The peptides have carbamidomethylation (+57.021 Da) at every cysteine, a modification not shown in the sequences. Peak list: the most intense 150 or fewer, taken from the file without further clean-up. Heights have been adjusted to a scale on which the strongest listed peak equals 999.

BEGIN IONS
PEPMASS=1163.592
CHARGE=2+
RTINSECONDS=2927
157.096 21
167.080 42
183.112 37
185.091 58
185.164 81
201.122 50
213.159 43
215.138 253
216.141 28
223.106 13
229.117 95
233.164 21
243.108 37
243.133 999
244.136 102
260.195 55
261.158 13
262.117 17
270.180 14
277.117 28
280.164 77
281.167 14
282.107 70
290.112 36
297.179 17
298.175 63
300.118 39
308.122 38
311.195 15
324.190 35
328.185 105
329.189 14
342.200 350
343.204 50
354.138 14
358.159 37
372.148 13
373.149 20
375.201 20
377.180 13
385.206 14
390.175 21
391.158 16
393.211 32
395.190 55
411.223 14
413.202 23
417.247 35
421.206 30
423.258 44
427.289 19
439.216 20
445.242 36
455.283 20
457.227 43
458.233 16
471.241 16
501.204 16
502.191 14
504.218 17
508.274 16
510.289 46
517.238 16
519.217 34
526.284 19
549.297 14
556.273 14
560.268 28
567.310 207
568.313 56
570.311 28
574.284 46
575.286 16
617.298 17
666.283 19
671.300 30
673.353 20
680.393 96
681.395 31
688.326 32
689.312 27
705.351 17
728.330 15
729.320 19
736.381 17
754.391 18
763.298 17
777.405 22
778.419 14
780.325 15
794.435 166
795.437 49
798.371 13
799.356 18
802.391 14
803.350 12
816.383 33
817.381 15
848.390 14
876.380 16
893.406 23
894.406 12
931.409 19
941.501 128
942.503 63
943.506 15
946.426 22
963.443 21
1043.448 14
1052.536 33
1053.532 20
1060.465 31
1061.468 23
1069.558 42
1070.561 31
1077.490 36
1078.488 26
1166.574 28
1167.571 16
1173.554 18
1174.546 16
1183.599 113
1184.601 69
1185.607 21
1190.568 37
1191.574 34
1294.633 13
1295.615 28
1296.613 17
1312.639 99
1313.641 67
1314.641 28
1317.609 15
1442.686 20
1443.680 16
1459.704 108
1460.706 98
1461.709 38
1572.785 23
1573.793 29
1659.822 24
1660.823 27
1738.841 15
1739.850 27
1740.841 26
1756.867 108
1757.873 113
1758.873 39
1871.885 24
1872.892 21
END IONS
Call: IEVIDPSLFENQFNIGSYIK (99%)
Calculated mass: 2325.1893 Da; Share of listed intensity explained: 83%; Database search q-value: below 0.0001; Protein's organism: Flavobacterium johnsoniae
Assigned peaks: 260.195 y2, 423.258 y3, 510.289 y4, 567.310 y5, 680.393 y6, 794.435 y7, 941.501 y8, 1069.558 y9, 1183.599 y10, 1312.639 y11, 1459.704 y12, 1572.785 y13, 1659.822 y14, 1756.867 y15, 1871.885 y16, 243.133 b2, 342.200 b3, 455.283 b4, 570.311 b5, 754.391 b7, 549.297 y5-18, 777.405 y7-17, 1052.536 y9-17, 1166.574 y10-17, 1294.633 y11-18, 1295.615 y11-17, 1442.686 y12-17, 1739.850 y15-17, 324.190 b3-18, 736.381 b7-18, 215.138 a2, 427.289 a4, 157.096 internal PS-28, 167.080 internal PS-18, 183.112 internal SL-18, 185.091 internal PS, 185.164 internal VI-28, 201.122 internal SL, 213.159 internal VI, 229.117 internal EV, 233.164 internal LF-28, 243.108 internal NQ, 261.158 internal LF, 262.117 internal FN, 277.117 internal FE, 280.164 internal PSL-18, 282.107 internal DPS-18, 290.112 internal GSY-18, 298.175 internal PSL, 300.118 internal DPS, 308.122 internal GSY, 328.185 internal VID, 354.138 internal ENQ-18, 372.148 internal ENQ, 373.149 internal FEN-18, 375.201 internal FNI, 390.175 internal NQF, 391.158 internal FEN, 413.202 internal IDPS, 421.206 internal IGSY, 445.242 internal PSLF, 457.227 internal EVID, 504.218 internal NQFN, 519.217 internal FENQ, 574.284 internal PSLFE, 688.326 internal PSLFEN, 216.141 a2+i, 244.136 b2+i, 281.167 internal PSL-18+i, 329.189 internal VID+i, 343.204 b3+i, 458.233 internal EVID+i, 568.313 y5+i, 575.286 internal PSLFE+i, 681.395 y6+i, 795.437 y7+i, 942.503 y8+i, 943.506 y8+2i, 1053.532 y9-17+i, 1070.561 y9+i, 1167.571 y10-17+i, 1184.601 y10+i, 1185.607 y10+2i, 1296.613 y11-17+i, 1313.641 y11+i, 1314.641 y11+2i, 1443.680 y12-17+i, 1460.706 y12+i, 1461.709 y12+2i, 1573.793 y13+i, 1660.823 y14+i, 1740.841 y15-17+i, 1757.873 y15+i, 1758.873 y15+2i, 1872.892 y16+i

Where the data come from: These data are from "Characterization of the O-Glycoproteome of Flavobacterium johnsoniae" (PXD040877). Species: Flavobacterium johnsoniae UW101. Sample details: strain: UW101; material: soluble fraction; extract: SDS-PAGE gel bands, trypsin digest. Digestion enzyme: trypsin. Note that the instrument was Orbitrap Fusion Lumos.